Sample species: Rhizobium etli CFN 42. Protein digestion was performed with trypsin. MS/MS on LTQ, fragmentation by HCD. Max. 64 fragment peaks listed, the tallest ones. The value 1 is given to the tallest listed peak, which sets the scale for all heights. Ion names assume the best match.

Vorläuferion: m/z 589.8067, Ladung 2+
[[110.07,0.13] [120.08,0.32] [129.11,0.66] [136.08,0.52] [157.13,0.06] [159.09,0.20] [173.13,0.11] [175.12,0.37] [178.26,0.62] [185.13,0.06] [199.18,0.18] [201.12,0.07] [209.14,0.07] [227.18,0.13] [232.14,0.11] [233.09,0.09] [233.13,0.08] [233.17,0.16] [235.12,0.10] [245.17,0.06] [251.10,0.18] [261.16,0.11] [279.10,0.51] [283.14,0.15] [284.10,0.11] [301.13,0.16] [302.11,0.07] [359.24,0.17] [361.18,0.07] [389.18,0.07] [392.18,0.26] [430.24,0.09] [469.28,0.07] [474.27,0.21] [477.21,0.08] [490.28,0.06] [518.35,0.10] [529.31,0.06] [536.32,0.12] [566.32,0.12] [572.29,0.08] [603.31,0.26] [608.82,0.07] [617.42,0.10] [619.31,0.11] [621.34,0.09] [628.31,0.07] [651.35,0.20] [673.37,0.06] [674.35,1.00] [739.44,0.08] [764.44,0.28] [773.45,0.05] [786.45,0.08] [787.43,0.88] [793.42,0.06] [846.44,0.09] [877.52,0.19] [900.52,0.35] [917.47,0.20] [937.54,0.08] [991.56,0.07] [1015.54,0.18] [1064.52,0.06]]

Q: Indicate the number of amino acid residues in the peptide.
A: The peptide has 10 residues.

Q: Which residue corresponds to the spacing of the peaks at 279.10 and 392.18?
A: Gap of 113.08 observed, consistent with residue mass 113.08 for leucine or isoleucine (L/I).

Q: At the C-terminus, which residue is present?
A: Arginine, symbol R.

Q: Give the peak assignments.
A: 175.12 (y1), 359.24 (y3), 474.27 (y4), 603.31 (y5), 674.35 (y6), 787.43 (y7), 900.52 (y8), 1015.54 (y9), 279.10 (b2), 392.18 (b3), 251.10 (a2), 157.13 (int. LA-CO), 185.13 (int. LA), 199.18 (int. IL-CO), 227.18 (int. IL), 136.08 (imm Y)

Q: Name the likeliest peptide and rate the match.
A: YDILAQ(+0.98)DALR
Assignment confidence: very high, 99%
Other candidates: none close

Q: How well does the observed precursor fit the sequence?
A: The calculated value is m/z 589.8062, and the resulting error is +0.8 ppm.

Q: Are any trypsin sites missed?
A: No, none.

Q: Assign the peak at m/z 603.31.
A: m/z 603.31: y5, the last 5 residues (QDALR), charge 1+.

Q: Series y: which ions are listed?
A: y1, y3, y4, y5, y6, y7, y8 and y9.